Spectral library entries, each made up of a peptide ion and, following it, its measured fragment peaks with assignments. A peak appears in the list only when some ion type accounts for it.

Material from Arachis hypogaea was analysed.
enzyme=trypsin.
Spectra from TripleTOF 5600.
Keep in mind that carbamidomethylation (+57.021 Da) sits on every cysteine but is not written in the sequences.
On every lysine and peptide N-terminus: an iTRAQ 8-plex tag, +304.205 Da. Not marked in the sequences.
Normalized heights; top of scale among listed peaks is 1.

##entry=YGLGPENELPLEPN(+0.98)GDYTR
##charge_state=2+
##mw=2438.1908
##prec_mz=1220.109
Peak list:
175.12  0.162 <y1>
439.23  0.642 <y3>
440.28  0.164 <a1>
468.27  0.567 <b1>
525.31  0.377 <b2>
610.39  0.196 <a3>
611.28  1.000 <y5>
709.28  0.096 <y6-NH3>
806.32  0.089 <y7-NH3>
823.34  0.508 <y7>
952.40  0.122 <y8>
1035.53  0.119 <b7>
1162.53  0.535 <y10>
1164.60  0.312 <b8>
1211.09  0.222 <precursor-H2O²⁺>
1211.57  0.149 <precursor-NH3²⁺>
1259.68  0.132 <b9-H2O>
1275.62  0.208 <y11>
1277.65  0.223 <b9>
1487.82  0.118 <b11>
Conf.: 0.98

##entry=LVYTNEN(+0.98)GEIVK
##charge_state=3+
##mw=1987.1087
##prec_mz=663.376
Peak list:
136.08  0.131 <immonium Y>
302.10  0.046 <int EN(+0.98)G>
418.30  0.494 <b1>
451.32  1.000 <y1>
517.36  0.539 <b2>
550.38  0.352 <y2>
680.43  0.128 <b3>
849.54  0.042 <y5>
895.52  0.072 <b5>
1024.55  0.092 <b6>
1139.59  0.051 <b7>
1196.62  0.051 <b8>
1325.63  0.119 <b9>
Conf.: 0.95

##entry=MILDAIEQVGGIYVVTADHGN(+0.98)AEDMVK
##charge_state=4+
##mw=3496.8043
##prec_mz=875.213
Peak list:
110.07  0.193 <immonium H>
136.08  0.516 <immonium Y>
342.21  0.142 <int ILD>
436.26  0.516 <b1>
451.33  1.000 <y1>
521.34  0.163 <a2>
549.34  0.649 <b2>
653.32  0.228 <y9²⁺>
662.44  0.218 <b3>
777.45  0.155 <b4>
848.49  0.485 <b5>
961.56  0.231 <b6>
977.50  0.210 <y15²⁺>
996.54  0.317 <y6>
1090.59  0.287 <b7>
1111.56  0.251 <y7>
1168.59  0.320 <y8>
1218.69  0.132 <b8>
1305.65  0.191 <y9>
1906.09  0.132 <b15>
Conf.: 0.98